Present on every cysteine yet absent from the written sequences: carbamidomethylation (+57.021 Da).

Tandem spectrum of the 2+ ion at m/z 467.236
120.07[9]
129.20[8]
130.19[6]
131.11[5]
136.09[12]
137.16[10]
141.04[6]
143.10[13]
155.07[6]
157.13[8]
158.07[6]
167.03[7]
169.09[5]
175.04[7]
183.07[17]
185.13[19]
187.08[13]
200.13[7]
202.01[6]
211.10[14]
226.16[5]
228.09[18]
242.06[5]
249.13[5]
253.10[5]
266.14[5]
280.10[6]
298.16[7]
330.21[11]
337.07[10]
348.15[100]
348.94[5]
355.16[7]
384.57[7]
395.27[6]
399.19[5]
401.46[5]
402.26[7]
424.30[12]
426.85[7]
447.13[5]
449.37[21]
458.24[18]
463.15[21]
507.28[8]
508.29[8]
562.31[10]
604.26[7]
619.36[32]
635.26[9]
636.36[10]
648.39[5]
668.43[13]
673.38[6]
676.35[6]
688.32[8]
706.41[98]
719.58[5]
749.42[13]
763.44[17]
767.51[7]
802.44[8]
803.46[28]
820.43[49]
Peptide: LNSGVDYR[Label:13C(6)15N(4)] (99%)
Mods: a heavy SILAC label on R8 | Calculated mass: 932.4591 Da | Intensity explained: 57% | Bonds covered: 7 of 7 | Source protein: U6 snRNA-associated Sm-like protein LSm6 (LSM6, P62312) | Protein's organism: Homo sapiens | Order not shown by the fragments: none
Interpreted peaks:
mz,ion
136.09,Imm-Y
185.13,y1
200.13,a2
211.10,b2-NH3
228.09,b2
298.16,b3-NH3
330.21,y2-H2O
348.15,y2
355.16,b4-NH3
458.24,precursor-H2O++
463.15,y3
562.31,y4
619.36,y5
688.32,y6-H2O
706.41,y6
749.42,b7
802.44,y7-H2O
803.46,y7-NH3
820.43,y7

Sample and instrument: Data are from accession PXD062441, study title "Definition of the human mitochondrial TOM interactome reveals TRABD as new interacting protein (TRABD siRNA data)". Derived from Homo sapiens. Sample conditions: strain: HEK293 Flp-In T-REx; material: whole cell lysate; medium: SILAC DMEM high glucose with 10% dialyzed FBS; time: 72 h after siRNA transfection; silac mix: TRABD siRNA versus non-targeting siRNA. Cleavage enzyme: trypsin. Recorded with HCD fragmentation (instrument: Orbitrap Ascend). Low-resolution MS/MS; allow 0.5 m/z on fragment masses.